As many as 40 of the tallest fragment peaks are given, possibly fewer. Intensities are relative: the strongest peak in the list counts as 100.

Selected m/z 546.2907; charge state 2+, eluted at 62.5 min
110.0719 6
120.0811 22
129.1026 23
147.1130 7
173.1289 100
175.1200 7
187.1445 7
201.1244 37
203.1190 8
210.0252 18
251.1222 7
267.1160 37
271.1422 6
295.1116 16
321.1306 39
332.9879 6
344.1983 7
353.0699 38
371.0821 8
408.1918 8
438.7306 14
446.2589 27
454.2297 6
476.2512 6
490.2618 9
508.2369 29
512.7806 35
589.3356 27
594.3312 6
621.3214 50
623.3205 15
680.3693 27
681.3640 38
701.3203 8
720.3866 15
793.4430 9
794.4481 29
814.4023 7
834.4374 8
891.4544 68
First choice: SLGNVIMVCR 0.99
Modified residues: none | Molecular formula: C45H82N14O13S2 | Calculated monoisotopic mass: 1090.5627 Da | Share of listed intensity explained: 40% | Bond coverage: 6 of 9 | Protein match: Complement factor H (CFH, P08603) | Position in protein: 58-67 | Precursor neutral mass: 1090.567 Da | Stretches of unproven order: S1-L2, M7-C9
Explained peaks:
- a2+, 173.1289
- y1+, 175.1200
- b2+, 201.1244
- int(GNV), 271.1422
- int(VIM), 344.1983
- b5-NH3+, 454.2297
- y4+, 508.2369
- y5+, 621.3214
- y6+, 720.3866
- y7+, 834.4374
- y8+, 891.4544

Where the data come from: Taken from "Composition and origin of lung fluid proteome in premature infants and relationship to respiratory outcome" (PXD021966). organism=Homo sapiens. Sample details: material: tracheal aspirate; clinical group: intubated premature infant with lung injury. Digested with trypsin. MS2 spectra: HCD, acquired on Q Exactive.